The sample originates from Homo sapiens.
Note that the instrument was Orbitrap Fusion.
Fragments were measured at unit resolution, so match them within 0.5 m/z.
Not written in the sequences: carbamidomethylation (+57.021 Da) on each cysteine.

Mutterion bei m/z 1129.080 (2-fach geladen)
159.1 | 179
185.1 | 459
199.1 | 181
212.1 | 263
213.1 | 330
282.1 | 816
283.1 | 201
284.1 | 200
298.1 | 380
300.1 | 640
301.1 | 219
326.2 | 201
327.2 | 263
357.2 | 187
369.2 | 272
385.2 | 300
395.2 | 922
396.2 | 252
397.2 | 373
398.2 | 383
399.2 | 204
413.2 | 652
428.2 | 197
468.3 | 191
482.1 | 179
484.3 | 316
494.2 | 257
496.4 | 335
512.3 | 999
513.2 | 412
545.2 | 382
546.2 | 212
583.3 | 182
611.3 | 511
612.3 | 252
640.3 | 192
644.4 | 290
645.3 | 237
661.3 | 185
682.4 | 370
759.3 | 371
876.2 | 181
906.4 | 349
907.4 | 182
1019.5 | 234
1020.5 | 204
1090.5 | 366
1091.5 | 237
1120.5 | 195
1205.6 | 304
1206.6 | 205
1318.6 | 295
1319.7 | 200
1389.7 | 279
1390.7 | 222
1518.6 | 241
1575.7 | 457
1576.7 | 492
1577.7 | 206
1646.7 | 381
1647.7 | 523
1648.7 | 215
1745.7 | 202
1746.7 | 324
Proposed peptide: DPSLVVAGEALDALFDVFADGK[Label:13C(6)15N(2)]
Confidence: 99%
Mods: a heavy SILAC label on K22; Backbone bonds with an ion: 19 of 21
Matched peaks:
- a2, 185.1
- y2, 212.1
- b2, 213.1
- b3-H2O, 282.1
- b3, 300.1
- y3, 327.2
- a4, 385.2
- b4-H2O, 395.2
- b4-H2O isotope, 396.2
- y4, 398.2
- b4, 413.2
- a5, 484.3
- b5-H2O, 494.2
- b5, 512.3
- b5 isotope, 513.2
- y5, 545.2
- a6, 583.3
- b6, 611.3
- b6 isotope, 612.3
- y6, 644.4
- b7, 682.4
- y7, 759.3
- y8, 906.4
- y8 isotope, 907.4
- y9, 1019.5
- y10, 1090.5
- y10 isotope, 1091.5
- y11, 1205.6
- y11 isotope, 1206.6
- y12, 1318.6
- y12 isotope, 1319.7
- y13, 1389.7
- y13 isotope, 1390.7
- y14, 1518.6
- y15, 1575.7
- y15 isotope, 1576.7
- y16, 1646.7
- y17, 1745.7